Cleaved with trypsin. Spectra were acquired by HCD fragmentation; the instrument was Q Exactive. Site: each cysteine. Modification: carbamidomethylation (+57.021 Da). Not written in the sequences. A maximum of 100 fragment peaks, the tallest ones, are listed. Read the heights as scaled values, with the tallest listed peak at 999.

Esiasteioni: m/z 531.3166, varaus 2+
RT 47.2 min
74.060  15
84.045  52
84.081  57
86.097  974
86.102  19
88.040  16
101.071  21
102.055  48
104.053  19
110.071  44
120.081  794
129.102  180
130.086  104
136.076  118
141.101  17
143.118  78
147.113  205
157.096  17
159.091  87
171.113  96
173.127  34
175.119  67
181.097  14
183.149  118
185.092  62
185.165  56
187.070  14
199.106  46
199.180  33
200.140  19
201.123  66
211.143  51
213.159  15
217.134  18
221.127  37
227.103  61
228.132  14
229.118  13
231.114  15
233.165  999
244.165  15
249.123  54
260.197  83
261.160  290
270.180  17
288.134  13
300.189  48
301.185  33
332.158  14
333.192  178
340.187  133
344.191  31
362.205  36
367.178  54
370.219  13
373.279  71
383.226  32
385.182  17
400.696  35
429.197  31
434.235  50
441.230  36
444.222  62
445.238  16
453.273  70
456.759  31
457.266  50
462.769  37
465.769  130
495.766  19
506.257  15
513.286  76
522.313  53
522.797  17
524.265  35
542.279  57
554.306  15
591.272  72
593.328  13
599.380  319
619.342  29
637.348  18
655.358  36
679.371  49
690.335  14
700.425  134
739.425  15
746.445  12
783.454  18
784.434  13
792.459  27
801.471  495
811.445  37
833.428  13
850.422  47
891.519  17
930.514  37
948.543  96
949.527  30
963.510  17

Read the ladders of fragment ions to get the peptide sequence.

The precursor at m/z 531.3166, charge 2+, has a neutral mass of 1060.619 Da.

The y series is read from the C-terminus and starts from water plus a proton (19.018):
y1 147.113: +128.095 = K
y2 260.197: +113.084 = L/I
y3 373.279: +113.082 = L/I
y5 599.380: +226.101 = maybe E + P; order not shown
y6 700.425: +101.045 = T
y7 801.471: +101.046 = T
y8 948.543: +147.072 = F
Final y -> MH+: 113.08 = L/I

Reading the b ions from the N-terminus, with a proton (1.007) as the start:
b2 261.160: +260.153 = maybe F + L/I; order not shown
b3 362.205: +101.045 = T

Putting the steps together: LFTT<gap 226.101>LLK. This is not a full sequence. L stands for leucine or isoleucine, which have the same mass.

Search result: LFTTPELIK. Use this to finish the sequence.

226.101 = PE (calculated 226.095)
The peptide's calculated mass is 1060.617 Da.

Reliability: very high
Peak assignments: a(2) = 233.165; immonium L/I = 86.097; immonium F = 120.081; y(7) = 801.471; y(5) = 599.380; b(2) = 261.160; y(1) = 147.113; y(1)-H2O = 129.102; y(6) = 700.425; int(PEL) = 340.187; y(8)-H2O++ = 465.769; y(1)-NH3 = 130.086; y(8) = 948.543; int(TP-CO) = 171.113; y(2) = 260.197; y(3) = 373.279; int(PELI) = 453.273; int(PE) = 227.103; immonium K-NH3 = 84.081; int(FT) = 249.123; parent-H2O++ = 522.313; immonium E-H2O = 84.045; immonium E = 102.055; y(5)++ = 300.189; int(TP) = 199.106; int(FT-CO) = 221.127; y(8)-H2O = 930.514; b(3) = 362.205; int(TTPE) = 429.197; b(3)-H2O = 344.191; y(7)-H2O = 783.454; parent-NH3++ = 522.797; b(4)-H2O = 445.238; immonium T = 74.060; int(FT-H2O) = 231.114; int(TP-H2O) = 181.097; b(7)-H2O = 784.434